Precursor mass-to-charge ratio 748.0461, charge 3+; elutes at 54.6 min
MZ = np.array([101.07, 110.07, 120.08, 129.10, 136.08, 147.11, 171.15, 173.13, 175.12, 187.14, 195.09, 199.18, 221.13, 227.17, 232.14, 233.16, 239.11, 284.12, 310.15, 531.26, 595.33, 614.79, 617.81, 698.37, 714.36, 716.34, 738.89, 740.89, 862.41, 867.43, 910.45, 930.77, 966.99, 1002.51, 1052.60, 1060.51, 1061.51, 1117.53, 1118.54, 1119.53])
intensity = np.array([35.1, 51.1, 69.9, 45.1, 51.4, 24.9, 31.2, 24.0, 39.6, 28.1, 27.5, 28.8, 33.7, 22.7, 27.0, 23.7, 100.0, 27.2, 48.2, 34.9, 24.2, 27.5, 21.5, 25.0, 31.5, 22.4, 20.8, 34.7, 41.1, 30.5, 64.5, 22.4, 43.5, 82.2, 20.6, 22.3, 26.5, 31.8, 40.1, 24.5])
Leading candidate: THAISHDAGYHQLISHWLR (99%)
Mods: none
Formula: C101H148N32O27
Theoretical neutral mass: 2241.1192 Da
Precursor mass error: -1.2 ppm
Matched intensity: 51%
Bonds covered: 10 of 18
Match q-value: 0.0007
Precursor neutral mass: 2241.116 Da
Peak identities:
239.11: b2
1002.51: y17²⁺
910.45: y15²⁺
136.08: immonium Y
110.07: immonium H
310.15: b3
966.99: y16²⁺
175.12: y1
101.07: immonium Q
740.89: y12²⁺
714.36: y18³⁺
199.18: internal LI-CO
698.37: y5
595.33: y9²⁺
227.17: internal LI
716.34: b13²⁺
1052.60: y8

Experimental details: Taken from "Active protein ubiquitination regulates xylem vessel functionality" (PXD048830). The sample was taken from Arabidopsis thaliana. Conditions of this sample: material: seedling; treatment: dexamethasone (DEX); dose: 10 uM; time: 6 h; medium: Murashige and Skoog medium; extract: ubiquitin remnant (K-ε-GG) peptide immunoprecipitation. The sample was digested using trypsin. The instrument in this experiment was Q Exactive Plus; ions were fragmented by HCD.